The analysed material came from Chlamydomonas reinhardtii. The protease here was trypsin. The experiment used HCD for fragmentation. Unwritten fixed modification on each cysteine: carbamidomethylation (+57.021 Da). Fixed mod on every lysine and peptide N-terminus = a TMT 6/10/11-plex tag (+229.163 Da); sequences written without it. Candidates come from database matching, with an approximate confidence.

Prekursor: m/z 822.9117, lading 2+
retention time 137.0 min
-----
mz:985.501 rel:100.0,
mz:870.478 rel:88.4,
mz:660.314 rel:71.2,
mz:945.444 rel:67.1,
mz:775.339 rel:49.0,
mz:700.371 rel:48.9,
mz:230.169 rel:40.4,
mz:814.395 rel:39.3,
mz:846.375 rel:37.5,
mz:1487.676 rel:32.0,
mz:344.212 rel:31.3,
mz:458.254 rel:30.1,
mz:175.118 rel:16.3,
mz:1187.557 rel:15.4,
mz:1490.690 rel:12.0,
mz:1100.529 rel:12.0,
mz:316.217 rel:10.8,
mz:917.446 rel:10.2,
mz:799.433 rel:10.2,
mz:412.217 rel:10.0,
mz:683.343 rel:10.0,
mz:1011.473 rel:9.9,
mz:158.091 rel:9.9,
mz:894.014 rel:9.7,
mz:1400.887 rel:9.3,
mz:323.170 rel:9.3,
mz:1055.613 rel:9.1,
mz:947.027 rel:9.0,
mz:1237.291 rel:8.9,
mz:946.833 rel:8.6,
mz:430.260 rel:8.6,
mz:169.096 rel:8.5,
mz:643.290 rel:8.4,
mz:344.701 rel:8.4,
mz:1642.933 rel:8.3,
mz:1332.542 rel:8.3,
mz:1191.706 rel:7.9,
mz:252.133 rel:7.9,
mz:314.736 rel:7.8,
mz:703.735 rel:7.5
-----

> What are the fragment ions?
158.091 = y1-NH3, 169.096 = PA internal, 175.118 = y1, 230.169 = intact tag, 316.217 = a1, 344.212 = b1, 412.217 = PATAA internal, 430.260 = a2, 458.254 = b2, 643.290 = b4-NH3, 660.314 = b4, 683.343 = y8-NH3, 700.371 = y8, 775.339 = b5, 799.433 = y9, 814.395 = precursor-NH3²⁺, 846.375 = b6, 870.478 = y10, 917.446 = a7, 945.444 = b7, 985.501 = y11, 1100.529 = y12, 1187.557 = y13

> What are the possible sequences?
- NNSN[Deamidated]DAVPATAAGGR, very high, 99%

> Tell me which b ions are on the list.
b1, b2, b4, b5, b6 and b7.

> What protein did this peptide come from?
Flagellar associated protein (CHLRE_16g654150v5, A0A2K3CT22), residues 147 to 161.

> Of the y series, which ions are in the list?
y1, y8, y9, y10, y11, y12 and y13.